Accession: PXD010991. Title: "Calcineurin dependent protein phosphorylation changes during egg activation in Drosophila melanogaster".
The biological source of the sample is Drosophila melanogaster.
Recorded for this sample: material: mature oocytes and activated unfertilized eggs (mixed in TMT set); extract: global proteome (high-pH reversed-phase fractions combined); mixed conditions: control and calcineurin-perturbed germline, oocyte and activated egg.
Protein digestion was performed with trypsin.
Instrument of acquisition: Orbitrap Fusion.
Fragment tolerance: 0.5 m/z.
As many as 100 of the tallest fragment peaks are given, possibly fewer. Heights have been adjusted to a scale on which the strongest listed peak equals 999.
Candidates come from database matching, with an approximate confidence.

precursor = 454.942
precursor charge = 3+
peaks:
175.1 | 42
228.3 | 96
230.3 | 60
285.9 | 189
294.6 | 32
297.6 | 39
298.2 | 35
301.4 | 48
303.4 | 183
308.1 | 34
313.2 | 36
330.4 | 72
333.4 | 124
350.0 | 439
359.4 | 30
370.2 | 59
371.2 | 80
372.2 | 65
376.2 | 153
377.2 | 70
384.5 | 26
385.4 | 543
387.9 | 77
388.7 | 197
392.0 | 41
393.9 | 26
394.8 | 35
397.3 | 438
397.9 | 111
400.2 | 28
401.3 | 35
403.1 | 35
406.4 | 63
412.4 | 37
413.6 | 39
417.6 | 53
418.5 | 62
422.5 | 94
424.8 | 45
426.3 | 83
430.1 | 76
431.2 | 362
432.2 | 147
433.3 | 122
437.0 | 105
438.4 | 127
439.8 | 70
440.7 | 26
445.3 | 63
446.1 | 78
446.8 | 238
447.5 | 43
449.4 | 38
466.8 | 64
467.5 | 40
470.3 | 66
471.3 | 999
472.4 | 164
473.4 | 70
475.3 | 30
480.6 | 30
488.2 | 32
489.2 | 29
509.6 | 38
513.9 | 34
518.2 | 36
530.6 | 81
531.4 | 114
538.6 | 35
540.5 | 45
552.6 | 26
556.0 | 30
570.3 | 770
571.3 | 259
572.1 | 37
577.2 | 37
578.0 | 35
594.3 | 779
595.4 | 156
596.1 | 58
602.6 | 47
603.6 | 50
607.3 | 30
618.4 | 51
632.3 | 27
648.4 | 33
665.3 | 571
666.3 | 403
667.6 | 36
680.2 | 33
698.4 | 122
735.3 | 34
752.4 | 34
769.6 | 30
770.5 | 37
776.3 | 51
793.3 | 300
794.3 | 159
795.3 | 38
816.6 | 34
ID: K[TMT6plex]LVQAYQQR - 0.95
Formula: C58[13C]4H104N17[15N]O16 | Calculated monoisotopic mass: 1361.7982 Da | Explained intensity: 60% | Cleavages seen: 7 of 8 | Stretches of unproven order: K1-L2
Fragment matches: 175.1 -> y1; 285.9 -> b3++; 333.4 -> y5++; 350.0 -> b4++; 376.2 -> b5-H2O++; 385.4 -> b5++; 397.3 -> y6++; 431.2 -> y3; 432.2 -> y3 iso1; 446.8 -> y7++; 471.3 -> b2; 472.4 -> b2 iso1; 530.6 -> b7++; 570.3 -> b3; 571.3 -> b3 iso1; 594.3 -> y4; 595.4 -> y4 iso1; 665.3 -> y5; 698.4 -> b4; 793.3 -> y6; 794.3 -> y6 iso1